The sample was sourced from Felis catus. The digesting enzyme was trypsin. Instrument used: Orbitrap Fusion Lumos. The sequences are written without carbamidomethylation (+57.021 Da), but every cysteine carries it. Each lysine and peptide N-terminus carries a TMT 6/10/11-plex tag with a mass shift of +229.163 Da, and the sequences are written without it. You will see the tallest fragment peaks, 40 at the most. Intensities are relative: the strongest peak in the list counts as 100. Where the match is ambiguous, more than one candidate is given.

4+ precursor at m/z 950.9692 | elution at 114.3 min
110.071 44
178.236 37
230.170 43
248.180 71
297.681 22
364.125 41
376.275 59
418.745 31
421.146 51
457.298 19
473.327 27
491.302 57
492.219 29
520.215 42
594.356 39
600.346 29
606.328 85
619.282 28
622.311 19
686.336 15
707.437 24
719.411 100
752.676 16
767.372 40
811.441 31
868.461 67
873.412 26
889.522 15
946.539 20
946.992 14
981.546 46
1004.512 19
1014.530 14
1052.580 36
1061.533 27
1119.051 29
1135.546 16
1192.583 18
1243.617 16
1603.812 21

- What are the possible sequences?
  INHLEYEDQYKDDNFGEGNDGGILDDK - 0.99

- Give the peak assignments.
  110.071,immonium H
230.170,cleaved tag
297.681,b3++
376.275,y1
418.745,b5++
457.298,b2
491.302,y2
594.356,b3
606.328,y3
622.311,b8++
686.336,b9++
707.437,b4
719.411,y4
889.522,y6
946.539,y7
1061.533,b13++
1243.617,b8

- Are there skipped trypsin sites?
  1, after K11.

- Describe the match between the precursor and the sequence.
  A theoretical m/z of 950.9678 puts the error at +1.5 ppm.

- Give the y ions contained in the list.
  y1, y2, y3, y4, y6 and y7.

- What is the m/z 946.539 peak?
  At m/z 946.539: y7, corresponding to the last 7 residues (GGILDDK), charge 1+.